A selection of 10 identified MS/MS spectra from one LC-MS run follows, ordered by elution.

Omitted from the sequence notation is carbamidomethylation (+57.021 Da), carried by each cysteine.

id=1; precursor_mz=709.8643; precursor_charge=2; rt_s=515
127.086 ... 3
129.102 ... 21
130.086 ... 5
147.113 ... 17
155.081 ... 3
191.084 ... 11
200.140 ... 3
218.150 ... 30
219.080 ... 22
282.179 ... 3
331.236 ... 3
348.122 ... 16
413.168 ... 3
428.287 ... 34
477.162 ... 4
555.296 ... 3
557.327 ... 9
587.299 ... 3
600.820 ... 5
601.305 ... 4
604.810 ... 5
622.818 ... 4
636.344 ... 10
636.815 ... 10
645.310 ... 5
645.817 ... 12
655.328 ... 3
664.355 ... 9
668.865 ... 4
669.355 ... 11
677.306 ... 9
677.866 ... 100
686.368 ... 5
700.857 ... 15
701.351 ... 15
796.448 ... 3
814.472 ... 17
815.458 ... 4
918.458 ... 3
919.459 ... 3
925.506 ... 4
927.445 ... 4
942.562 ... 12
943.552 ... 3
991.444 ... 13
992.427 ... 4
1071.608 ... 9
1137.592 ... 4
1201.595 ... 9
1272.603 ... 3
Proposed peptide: M[Oxidation]AEEKKEEPLAK
P(correct): 0.99
Modifications: oxidation on M1
Molecular formula: C60H103N15O22S
Backbone bonds with an ion: 11 of 11
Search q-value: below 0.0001
Precursor neutral mass: 1417.714 Da
Annotation:
* 129.102 = y1-H2O+
* 130.086 = y1-NH3+
* 147.113 = y1+
* 155.081 = b2-CH4SO+
* 191.084 = a2+
* 200.140 = y2-H2O+
* 218.150 = y2+
* 219.080 = b2+
* 282.179 = internal PLA
* 331.236 = y3+
* 348.122 = b3+
* 413.168 = b4-CH4SO+
* 428.287 = y4+
* 477.162 = b4+
* 557.327 = y5+
* 600.820 = y10++
* 636.344 = y11++
* 636.815 = b11++
* 669.355 = y6-NH3+
* 677.866 = p-CH4SO++
* 686.368 = y6+
* 700.857 = p-H2O++
* 701.351 = p-NH3++
* 796.448 = y7-H2O+
* 814.472 = y7+
* 927.445 = b8-CH4SO+
* 942.562 = y8+
* 991.444 = b8+
* 1071.608 = y9+
* 1201.595 = b10+
* 1272.603 = b11+

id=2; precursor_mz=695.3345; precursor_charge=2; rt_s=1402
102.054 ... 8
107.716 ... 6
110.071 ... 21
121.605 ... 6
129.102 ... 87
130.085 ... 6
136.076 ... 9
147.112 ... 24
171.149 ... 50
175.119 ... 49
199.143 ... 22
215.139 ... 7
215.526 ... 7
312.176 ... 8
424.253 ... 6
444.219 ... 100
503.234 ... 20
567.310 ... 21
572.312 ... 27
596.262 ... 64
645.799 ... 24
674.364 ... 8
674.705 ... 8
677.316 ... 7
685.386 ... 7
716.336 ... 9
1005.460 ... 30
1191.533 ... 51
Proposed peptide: VVGECCLKPGDR
P(correct): 0.99
Modifications: only the fixed ones
Molecular formula: C56H96N18O19S2
Backbone bonds with an ion: 7 of 11
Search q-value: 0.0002
Precursor neutral mass: 1388.654 Da
Annotation:
* 102.054 = E immonium
* 171.149 = a2+
* 175.119 = y1+
* 199.143 = b2+
* 444.219 = y4+
* 503.234 = y8++
* 572.312 = y5+
* 596.262 = y10++
* 645.799 = y11++
* 685.386 = y6+
* 1005.460 = y8+
* 1191.533 = y10+

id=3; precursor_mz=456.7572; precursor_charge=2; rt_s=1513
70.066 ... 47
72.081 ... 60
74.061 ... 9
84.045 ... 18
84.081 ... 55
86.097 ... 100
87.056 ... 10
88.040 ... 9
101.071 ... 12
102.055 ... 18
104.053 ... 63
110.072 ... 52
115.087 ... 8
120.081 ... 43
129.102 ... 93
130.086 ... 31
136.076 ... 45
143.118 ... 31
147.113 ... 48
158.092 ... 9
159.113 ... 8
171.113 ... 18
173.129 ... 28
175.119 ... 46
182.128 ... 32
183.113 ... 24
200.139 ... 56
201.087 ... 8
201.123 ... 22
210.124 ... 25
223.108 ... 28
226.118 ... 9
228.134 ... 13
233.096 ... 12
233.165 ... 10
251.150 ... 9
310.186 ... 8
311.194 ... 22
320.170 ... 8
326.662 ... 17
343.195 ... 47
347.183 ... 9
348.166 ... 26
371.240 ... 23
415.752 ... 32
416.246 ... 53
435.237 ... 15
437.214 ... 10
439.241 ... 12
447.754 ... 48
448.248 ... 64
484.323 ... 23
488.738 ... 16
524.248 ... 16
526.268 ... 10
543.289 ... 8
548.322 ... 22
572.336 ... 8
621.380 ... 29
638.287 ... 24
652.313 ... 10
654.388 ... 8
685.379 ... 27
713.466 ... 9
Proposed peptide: QVHIM[Oxidation]LR
P(correct): 0.99
Modifications: oxidation on M5
Molecular formula: C39H69N13O10S
Backbone bonds with an ion: 4 of 6
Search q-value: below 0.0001
Precursor neutral mass: 911.500 Da
Annotation:
* 72.081 = V immonium
* 84.045 = Q-NH3 immonium
* 86.097 = L/I immonium
* 101.071 = a1+
* 104.053 = M immonium
* 110.072 = H immonium
* 158.092 = y1-NH3+
* 175.119 = y1+
* 200.139 = a2+
* 210.124 = b2-H2O+
* 228.134 = b2+
* 251.150 = internal HI
* 311.194 = y5-CH4SO++
* 343.195 = y5++
* 347.183 = b3-H2O+
* 348.166 = b3-NH3+
* 371.240 = y3-CH4SO+
* 435.237 = y3+
* 447.754 = p-H2O++
* 448.248 = p-NH3++
* 484.323 = y4-CH4SO+
* 548.322 = y4+
* 621.380 = y5-CH4SO+
* 685.379 = y5+

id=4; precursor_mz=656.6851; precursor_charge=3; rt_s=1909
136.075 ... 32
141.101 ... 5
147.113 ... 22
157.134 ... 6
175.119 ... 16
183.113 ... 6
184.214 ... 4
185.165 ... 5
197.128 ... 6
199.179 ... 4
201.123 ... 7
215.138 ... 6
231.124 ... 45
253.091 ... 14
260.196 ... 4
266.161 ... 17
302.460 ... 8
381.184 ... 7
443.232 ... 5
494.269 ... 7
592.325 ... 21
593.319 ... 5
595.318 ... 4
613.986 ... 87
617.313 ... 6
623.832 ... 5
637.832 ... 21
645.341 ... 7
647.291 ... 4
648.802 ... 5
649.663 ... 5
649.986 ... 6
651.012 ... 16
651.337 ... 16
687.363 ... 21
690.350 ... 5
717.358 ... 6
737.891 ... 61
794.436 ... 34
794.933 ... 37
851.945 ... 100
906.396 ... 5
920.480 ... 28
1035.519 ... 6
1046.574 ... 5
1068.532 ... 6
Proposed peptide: KHDITVTGYSPLGRPGNR
P(correct): 0.90
Modifications: none
Molecular formula: C85H138N28O26
Backbone bonds with an ion: 8 of 17
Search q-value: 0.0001
Precursor neutral mass: 1967.033 Da
Annotation:
* 136.075 = Y immonium
* 175.119 = y1+
* 183.113 = internal TV-H2O
* 197.128 = internal IT-H2O
* 201.123 = internal TV
* 215.138 = internal IT
* 253.091 = internal HD
* 266.161 = b2+
* 381.184 = b3+
* 443.232 = y4+
* 494.269 = b4+
* 595.318 = b5+
* 613.986 = y17+++
* 637.832 = y12++
* 651.012 = p-NH3+++
* 687.363 = y13++
* 737.891 = y14++
* 794.436 = y15++
* 794.933 = y15++ iso1
* 851.945 = y16++
* 920.480 = y17++

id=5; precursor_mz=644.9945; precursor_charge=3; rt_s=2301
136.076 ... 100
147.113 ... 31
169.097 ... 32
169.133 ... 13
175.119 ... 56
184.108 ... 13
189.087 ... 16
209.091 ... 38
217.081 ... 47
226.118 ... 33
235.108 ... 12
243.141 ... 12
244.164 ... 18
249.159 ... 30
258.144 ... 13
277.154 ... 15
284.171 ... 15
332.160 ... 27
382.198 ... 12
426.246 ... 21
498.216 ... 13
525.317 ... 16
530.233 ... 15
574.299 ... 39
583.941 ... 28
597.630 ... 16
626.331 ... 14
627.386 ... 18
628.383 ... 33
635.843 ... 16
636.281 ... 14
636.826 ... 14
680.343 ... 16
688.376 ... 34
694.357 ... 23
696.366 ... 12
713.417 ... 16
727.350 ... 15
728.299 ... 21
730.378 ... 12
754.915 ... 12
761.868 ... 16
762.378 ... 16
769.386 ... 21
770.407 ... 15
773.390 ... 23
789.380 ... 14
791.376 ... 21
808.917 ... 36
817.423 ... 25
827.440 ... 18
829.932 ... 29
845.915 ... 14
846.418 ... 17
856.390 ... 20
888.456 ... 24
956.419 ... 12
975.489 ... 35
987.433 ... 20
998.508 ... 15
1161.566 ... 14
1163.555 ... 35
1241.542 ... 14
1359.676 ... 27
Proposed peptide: NKPAYPVGMSAEYVAAHK
P(correct): 0.99
Modifications: none
Molecular formula: C87H133N23O25S
Backbone bonds with an ion: 13 of 17
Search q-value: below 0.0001
Precursor neutral mass: 1931.962 Da
Annotation:
* 136.076 = Y immonium
* 147.113 = y1+
* 226.118 = b2-NH3+
* 243.141 = b2+
* 284.171 = y2+
* 332.160 = internal PAY
* 426.246 = y4+
* 525.317 = y5+
* 574.299 = b5+
* 680.343 = y13++
* 688.376 = y6+
* 761.868 = y14++
* 770.407 = b7+
* 817.423 = y7+
* 827.440 = b8+
* 845.915 = y16++
* 846.418 = y16++ iso1
* 888.456 = y8+
* 975.489 = y9+
* 1163.555 = y11+
* 1359.676 = y13+

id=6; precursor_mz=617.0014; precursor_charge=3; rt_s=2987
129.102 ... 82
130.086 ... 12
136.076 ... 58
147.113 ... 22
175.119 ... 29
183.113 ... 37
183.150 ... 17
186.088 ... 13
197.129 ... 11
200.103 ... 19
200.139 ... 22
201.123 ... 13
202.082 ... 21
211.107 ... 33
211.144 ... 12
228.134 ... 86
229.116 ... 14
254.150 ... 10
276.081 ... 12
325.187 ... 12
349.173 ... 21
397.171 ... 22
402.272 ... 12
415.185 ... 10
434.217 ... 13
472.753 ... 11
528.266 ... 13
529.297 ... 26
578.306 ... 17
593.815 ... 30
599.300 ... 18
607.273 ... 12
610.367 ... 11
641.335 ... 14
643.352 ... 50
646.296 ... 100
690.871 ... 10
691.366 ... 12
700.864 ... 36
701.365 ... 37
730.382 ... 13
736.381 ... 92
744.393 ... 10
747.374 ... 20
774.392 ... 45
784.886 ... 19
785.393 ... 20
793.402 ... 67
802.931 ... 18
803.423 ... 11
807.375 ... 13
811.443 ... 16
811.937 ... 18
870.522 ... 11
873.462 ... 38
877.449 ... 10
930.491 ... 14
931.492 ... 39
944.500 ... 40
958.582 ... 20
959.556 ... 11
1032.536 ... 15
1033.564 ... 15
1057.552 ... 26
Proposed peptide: VQQLVKEFFGGKEPSR
P(correct): 0.90
Modifications: none
Molecular formula: C84H133N23O24
Backbone bonds with an ion: 6 of 15
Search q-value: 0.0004
Precursor neutral mass: 1847.982 Da
Annotation:
* 175.119 = y1+
* 200.139 = a2+
* 211.107 = b2-NH3+
* 228.134 = b2+
* 641.335 = y11++
* 690.871 = y12++
* 691.366 = y12++ iso1
* 730.382 = y7+
* 802.931 = y14-NH3++
* 811.443 = y14++
* 811.937 = y14++ iso1
* 877.449 = y8+

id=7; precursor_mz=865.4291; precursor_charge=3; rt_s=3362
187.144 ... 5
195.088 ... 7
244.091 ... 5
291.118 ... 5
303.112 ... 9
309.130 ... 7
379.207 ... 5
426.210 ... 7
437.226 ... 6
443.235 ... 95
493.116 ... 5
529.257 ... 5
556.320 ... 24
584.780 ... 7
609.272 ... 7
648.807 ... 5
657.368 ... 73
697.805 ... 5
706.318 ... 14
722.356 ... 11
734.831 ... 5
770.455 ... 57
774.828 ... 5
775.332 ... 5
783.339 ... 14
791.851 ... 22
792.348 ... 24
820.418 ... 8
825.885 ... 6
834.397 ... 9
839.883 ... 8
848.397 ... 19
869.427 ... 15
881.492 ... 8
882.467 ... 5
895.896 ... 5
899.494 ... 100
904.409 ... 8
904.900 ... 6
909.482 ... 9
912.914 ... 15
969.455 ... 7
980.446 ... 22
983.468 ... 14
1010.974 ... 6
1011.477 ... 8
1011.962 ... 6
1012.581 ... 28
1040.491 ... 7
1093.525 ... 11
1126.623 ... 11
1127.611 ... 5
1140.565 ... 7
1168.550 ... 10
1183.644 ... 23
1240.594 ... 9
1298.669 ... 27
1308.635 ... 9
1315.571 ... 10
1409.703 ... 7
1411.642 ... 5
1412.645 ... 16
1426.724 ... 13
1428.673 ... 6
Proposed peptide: GNHKGDLFNGQQDGNIEITLPNGR
P(correct): 0.99
Modifications: none
Molecular formula: C109H172N36O38
Backbone bonds with an ion: 17 of 23
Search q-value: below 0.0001
Precursor neutral mass: 2593.265 Da
Annotation:
* 244.091 = internal QD
* 291.118 = b3-H2O+
* 309.130 = b3+
* 426.210 = y4-NH3+
* 437.226 = b4+
* 443.235 = y4+
* 556.320 = y5+
* 584.780 = b11++
* 609.272 = b6+
* 648.807 = b12++
* 657.368 = y6+
* 697.805 = b13-NH3++
* 706.318 = b13++
* 722.356 = b7+
* 734.831 = b14++
* 770.455 = y7+
* 783.339 = b15-NH3++
* 791.851 = b15++
* 792.348 = b15++ iso1
* 839.883 = b16-NH3++
* 848.397 = b16++
* 869.427 = b8+
* 881.492 = y8-H2O+
* 882.467 = y8-NH3+
* 899.494 = y8+
* 904.409 = b17-NH3++
* 912.914 = b17++
* 969.455 = b18++
* 983.468 = b9+
* 1010.974 = b19-H2O++
* 1011.477 = b19-NH3++
* 1012.581 = y9+
* 1040.491 = b10+
* 1126.623 = y10+
* 1168.550 = b11+
* 1183.644 = y11+
* 1298.669 = y12+
* 1409.703 = y13-NH3+
* 1411.642 = b13+
* 1426.724 = y13+

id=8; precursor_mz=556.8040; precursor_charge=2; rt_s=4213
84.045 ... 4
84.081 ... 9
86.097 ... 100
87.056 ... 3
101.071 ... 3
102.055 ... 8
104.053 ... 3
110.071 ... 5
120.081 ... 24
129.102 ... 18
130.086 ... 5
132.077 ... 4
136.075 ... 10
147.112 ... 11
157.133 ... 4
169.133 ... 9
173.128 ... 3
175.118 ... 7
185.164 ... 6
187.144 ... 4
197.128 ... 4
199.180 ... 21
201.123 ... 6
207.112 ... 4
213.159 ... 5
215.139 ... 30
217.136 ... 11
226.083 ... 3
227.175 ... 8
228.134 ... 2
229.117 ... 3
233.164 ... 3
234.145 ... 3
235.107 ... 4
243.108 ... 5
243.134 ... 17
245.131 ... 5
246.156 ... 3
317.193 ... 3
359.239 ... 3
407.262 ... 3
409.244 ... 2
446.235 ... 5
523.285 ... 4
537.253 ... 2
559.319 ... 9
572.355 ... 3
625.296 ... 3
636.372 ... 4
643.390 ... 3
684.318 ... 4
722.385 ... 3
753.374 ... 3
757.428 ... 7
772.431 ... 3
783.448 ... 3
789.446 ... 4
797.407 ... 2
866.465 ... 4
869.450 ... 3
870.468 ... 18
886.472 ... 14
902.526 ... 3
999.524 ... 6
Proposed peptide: LESFLNYVK
P(correct): 0.99
Modifications: none
Molecular formula: C53H81N11O15
Backbone bonds with an ion: 7 of 8
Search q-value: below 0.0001
Precursor neutral mass: 1111.593 Da
Annotation:
* 84.045 = E-H2O immonium
* 84.081 = K-NH3 immonium
* 86.097 = L/I immonium
* 87.056 = N immonium
* 102.055 = E immonium
* 120.081 = F immonium
* 129.102 = y1-H2O+
* 130.086 = y1-NH3+
* 136.075 = Y immonium
* 147.112 = y1+
* 207.112 = internal SF-CO
* 215.139 = a2+
* 228.134 = internal LN
* 235.107 = internal SF
* 243.134 = b2+
* 409.244 = y3+
* 523.285 = y4+
* 636.372 = y5+
* 783.448 = y6+
* 870.468 = y7+
* 999.524 = y8+
Another precursor seems to contribute: VENLKELAGGVLEAAR (3+, m/z 556.98): y1+ 175.118, b2+ 229.117, y2+ 246.156, y3+ 317.193, y4+ 446.235, y5+ 559.319, y8+ 772.431

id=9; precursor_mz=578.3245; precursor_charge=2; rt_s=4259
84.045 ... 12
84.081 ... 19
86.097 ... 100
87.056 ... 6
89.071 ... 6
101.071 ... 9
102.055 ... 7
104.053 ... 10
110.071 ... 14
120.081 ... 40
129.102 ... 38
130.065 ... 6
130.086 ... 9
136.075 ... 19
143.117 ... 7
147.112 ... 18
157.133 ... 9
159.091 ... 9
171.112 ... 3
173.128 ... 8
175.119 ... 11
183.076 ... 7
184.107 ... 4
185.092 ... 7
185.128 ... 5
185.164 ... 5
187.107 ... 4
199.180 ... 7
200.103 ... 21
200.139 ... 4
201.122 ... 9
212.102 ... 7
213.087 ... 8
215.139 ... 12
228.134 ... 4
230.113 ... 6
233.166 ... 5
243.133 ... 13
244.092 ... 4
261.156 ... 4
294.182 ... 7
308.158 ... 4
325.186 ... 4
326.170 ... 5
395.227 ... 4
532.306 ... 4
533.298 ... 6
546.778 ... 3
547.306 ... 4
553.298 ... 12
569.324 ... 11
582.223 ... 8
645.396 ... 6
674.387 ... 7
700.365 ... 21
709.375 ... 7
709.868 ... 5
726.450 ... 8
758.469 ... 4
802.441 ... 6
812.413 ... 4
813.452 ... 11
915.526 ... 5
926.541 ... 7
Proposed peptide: QTLLFSATFK
P(correct): 0.99
Modifications: none
Molecular formula: C55H86N12O15
Backbone bonds with an ion: 7 of 9
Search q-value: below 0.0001
Precursor neutral mass: 1154.634 Da
Annotation:
* 84.045 = Q-NH3 immonium
* 84.081 = K-NH3 immonium
* 86.097 = L/I immonium
* 101.071 = a1+
* 120.081 = F immonium
* 129.102 = y1-H2O+
* 130.086 = y1-NH3+
* 147.112 = y1+
* 212.102 = b2-H2O+
* 213.087 = b2-NH3+
* 215.139 = internal TL
* 230.113 = b2+
* 294.182 = y2+
* 325.186 = b3-H2O+
* 326.170 = b3-NH3+
* 395.227 = y3+
* 553.298 = y5+
* 569.324 = p-H2O++
* 700.365 = y6+
* 813.452 = y7+
* 926.541 = y8+

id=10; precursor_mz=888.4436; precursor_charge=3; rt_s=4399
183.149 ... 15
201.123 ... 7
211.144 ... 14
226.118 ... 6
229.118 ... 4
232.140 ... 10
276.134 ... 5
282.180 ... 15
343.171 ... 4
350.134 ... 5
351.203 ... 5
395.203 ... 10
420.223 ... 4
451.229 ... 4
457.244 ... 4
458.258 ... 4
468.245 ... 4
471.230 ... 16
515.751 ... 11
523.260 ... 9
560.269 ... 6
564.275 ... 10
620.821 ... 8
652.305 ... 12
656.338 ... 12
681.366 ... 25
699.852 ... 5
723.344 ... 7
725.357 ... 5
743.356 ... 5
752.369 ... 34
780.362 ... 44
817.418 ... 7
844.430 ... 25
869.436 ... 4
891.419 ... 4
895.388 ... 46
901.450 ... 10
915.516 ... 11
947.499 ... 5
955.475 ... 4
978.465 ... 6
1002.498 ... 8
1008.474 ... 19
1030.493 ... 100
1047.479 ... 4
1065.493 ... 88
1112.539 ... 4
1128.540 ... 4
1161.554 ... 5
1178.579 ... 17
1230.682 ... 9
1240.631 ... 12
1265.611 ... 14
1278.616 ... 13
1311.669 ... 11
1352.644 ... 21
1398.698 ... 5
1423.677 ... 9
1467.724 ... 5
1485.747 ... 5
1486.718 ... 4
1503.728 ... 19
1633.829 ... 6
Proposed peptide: RADGAPIYGEPLASSLGIDGAEQYGR
P(correct): 0.99
Modifications: none
Molecular formula: C115H179N33O40
Backbone bonds with an ion: 20 of 25
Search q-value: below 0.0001
Precursor neutral mass: 2662.309 Da
Annotation:
* 183.149 = internal PI-CO
* 201.123 = internal SL
* 211.144 = internal PI
* 226.118 = internal GAP
* 229.118 = internal ID
* 232.140 = y2+
* 276.134 = b6-NH3++
* 282.180 = internal API
* 343.171 = b3+
* 350.134 = internal YGE
* 395.203 = y3+
* 451.229 = b9++
* 471.230 = b5+
* 515.751 = b10++
* 523.260 = y4+
* 560.269 = internal PIYGE
* 564.275 = b11++
* 620.821 = b12++
* 652.305 = y5+
* 656.338 = b13++
* 681.366 = b7+
* 699.852 = b14++
* 723.344 = y6+
* 780.362 = y7+
* 817.418 = y16++
* 844.430 = b8+
* 895.388 = y8+
* 901.450 = b9+
* 1002.498 = a10+
* 1008.474 = y9+
* 1030.493 = b10+
* 1047.479 = y10-H2O+
* 1065.493 = y10+
* 1161.554 = y11-NH3+
* 1178.579 = y11+
* 1240.631 = b12+
* 1265.611 = y12+
* 1311.669 = b13+
* 1352.644 = y13+
* 1398.698 = b14+
* 1423.677 = y14+
* 1467.724 = b15-H2O+
* 1633.829 = y16+

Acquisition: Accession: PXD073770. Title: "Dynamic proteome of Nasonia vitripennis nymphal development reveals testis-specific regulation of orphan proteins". Source organism: Nasonia vitripennis. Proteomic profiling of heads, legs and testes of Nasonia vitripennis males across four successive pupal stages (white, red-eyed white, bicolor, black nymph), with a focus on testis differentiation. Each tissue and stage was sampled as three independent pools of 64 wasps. Tissues crushed in liquid nitrogen, lysed in PBS with 0.1% SDS and protease inhibitors; 15 µg short-run SDS-PAGE, single band in-gel reduced, alkylated, trypsin-digested; label-free nanoLC-MS/MS on Q Exactive HF. Enzyme used for proteolysis: trypsin. Spectra from Q Exactive HF.